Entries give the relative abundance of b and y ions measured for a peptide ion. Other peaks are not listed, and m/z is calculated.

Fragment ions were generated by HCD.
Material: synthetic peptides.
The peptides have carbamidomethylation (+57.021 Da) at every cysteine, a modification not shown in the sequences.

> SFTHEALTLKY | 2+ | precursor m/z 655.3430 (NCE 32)
182.081 | 20 "y1"
235.108 | 28 "b2"
310.176 | 84 "y2"
336.155 | 5 "b3"
423.260 | 11 "y3"
473.214 | 25 "b4"
487.769 | 16 "y8++"
538.293 | 18 "y9++"
602.257 | 68 "b5"
673.294 | 100 "b6"
708.429 | 10 "y6"
786.378 | 63 "b7"
837.472 | 14 "y7"
887.426 | 53 "b8"
974.531 | 18 "y8"
1000.510 | 24 "b9"
1075.578 | 13 "y9"

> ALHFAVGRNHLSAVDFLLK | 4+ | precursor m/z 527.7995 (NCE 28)
147.113 | 27 "y1"
185.128 | 13 "b2"
260.197 | 11 "y2"
322.187 | 19 "b3"
367.726 | 6 "y6++"
368.533 | 17 "b10+++"
373.281 | 9 "y3"
406.228 | 24 "b11+++"
435.239 | 44 "b12+++"
458.918 | 15 "b13+++"
520.349 | 18 "y4"
530.283 | 34 "b15+++"
552.297 | 93 "b10++"
596.337 | 34 "y16+++"
608.839 | 11 "b11++"
635.376 | 43 "y5"
642.023 | 100 "y17+++"
652.355 | 11 "b12++"
687.873 | 13 "b13++"
734.445 | 21 "y6"
794.921 | 16 "b15++"
805.482 | 38 "y7"
868.455 | 22 "b16++"
892.514 | 54 "y8"

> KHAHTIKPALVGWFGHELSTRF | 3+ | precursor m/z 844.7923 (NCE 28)
166.086 | 15 "y1"
266.161 | 38 "b2"
337.198 | 40 "b3"
423.235 | 17 "y3"
445.230 | 30 "y7++"
473.741 | 22 "y8++"
474.257 | 51 "b4"
492.791 | 11 "b9++"
510.267 | 27 "y4"
547.275 | 48 "y9++"
549.333 | 39 "b10++"
575.305 | 14 "b5"
598.867 | 49 "b11++"
623.351 | 91 "y5"
627.378 | 27 "b12++"
640.315 | 25 "y10++"
668.825 | 46 "y11++"
688.389 | 51 "b6"
718.359 | 26 "y12++"
720.417 | 62 "b13++"
752.394 | 47 "y6"
793.951 | 27 "b14++"
816.484 | 25 "b7"
858.946 | 46 "y15++"
889.453 | 34 "y7"
890.992 | 11 "b16++"
922.994 | 33 "y16++"
946.474 | 100 "y8"
955.513 | 19 "b17++"
979.536 | 13 "y17++"
1030.060 | 30 "y18++"
1093.542 | 68 "y9"
1098.589 | 45 "y19++"
1134.108 | 38 "y20++"
1336.643 | 32 "y11"

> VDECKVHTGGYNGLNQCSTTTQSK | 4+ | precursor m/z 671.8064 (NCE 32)
147.113 | 13 "y1"
215.103 | 17 "b2"
234.145 | 15 "y2"
344.145 | 9 "b3"
362.203 | 8 "y3"
456.708 | 9 "y8++"
463.251 | 25 "y4"
520.737 | 7 "y9++"
542.248 | 8 "b10++"
564.299 | 36 "y5"
623.780 | 16 "b11++"
662.812 | 18 "y12++"
665.346 | 41 "y6"
709.312 | 12 "b13++"
752.378 | 100 "y7"
868.398 | 13 "b7"
912.409 | 54 "y8"
1040.468 | 10 "y9"

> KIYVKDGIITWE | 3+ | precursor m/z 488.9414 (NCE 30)
148.060 | 100 "y1"
242.186 | 8 "b2"
334.140 | 16 "y2"
374.224 | 1 "b6++"
405.250 | 6 "b3"
435.187 | 2 "y3"
459.276 | 5 "b8++"
504.318 | 15 "b4"
515.818 | 6 "b9++"
566.342 | 7 "b10++"
632.413 | 3 "b5"
659.382 | 3 "b11++"
747.440 | 2 "b6"
804.461 | 2 "b7"
917.545 | 10 "b8"
1030.630 | 5 "b9"
1131.677 | 7 "b10"

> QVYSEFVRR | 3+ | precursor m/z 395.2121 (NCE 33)
175.119 | 49 "y1"
215.648 | 1 "y3++"
228.134 | 2 "b2"
289.182 | 26 "y4++"
331.220 | 2 "y2"
353.703 | 10 "y5++"
397.219 | 86 "y6++"
478.751 | 100 "y7++"
505.259 | 3 "b8++"
528.285 | 11 "y8++"
577.357 | 3 "y4"
706.399 | 2 "y5"
793.432 | 6 "y6"

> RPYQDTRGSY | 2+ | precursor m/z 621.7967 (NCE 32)
182.081 | 9 "y1"
254.161 | 3 "b2"
269.113 | 4 "y2"
326.135 | 1 "y3"
381.182 | 1 "b6++"
417.224 | 2 "b3"
459.233 | 11 "b7++"
482.236 | 2 "y4"
487.744 | 2 "b8++"
531.260 | 9 "b9++"
543.746 | 7 "y9++"
545.283 | 3 "b4"
583.283 | 100 "y5"
660.310 | 89 "b5"
698.310 | 2 "y6"
761.358 | 3 "b6"
826.369 | 3 "y7"
989.432 | 4 "y8"
1086.485 | 16 "y9"

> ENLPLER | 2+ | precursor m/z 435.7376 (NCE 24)
175.119 | 10 "y1"
244.093 | 17 "b2"
257.653 | 43 "y4++"
304.162 | 7 "y2"
357.177 | 4 "b3"
417.246 | 15 "y3"
514.298 | 100 "y4"
627.382 | 12 "y5"

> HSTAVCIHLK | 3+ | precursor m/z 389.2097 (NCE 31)
147.113 | 41 "y1"
225.098 | 34 "b2"
260.197 | 22 "y2"
326.146 | 17 "b3"
335.689 | 7 "y5++"
397.183 | 100 "b4"
397.256 | 48 "y3"
496.251 | 40 "b5"
510.340 | 26 "y4"
656.282 | 10 "b6"
670.370 | 61 "y5"
769.439 | 8 "y6"

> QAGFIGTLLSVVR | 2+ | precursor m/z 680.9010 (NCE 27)
175.119 | 4 "y1"
200.103 | 14 "b2"
257.124 | 5 "b3"
274.187 | 3 "y2"
373.256 | 3 "y3"
404.193 | 15 "b4"
460.288 | 13 "y4"
479.308 | 2 "y9++"
517.277 | 8 "b5"
573.372 | 13 "y5"
675.346 | 1 "b7"
686.456 | 12 "y6"
787.504 | 12 "y7"
844.525 | 100 "y8"
901.514 | 1 "b9"
957.609 | 39 "y9"
1104.678 | 7 "y10"
1161.699 | 30 "y11"
1232.736 | 4 "y12"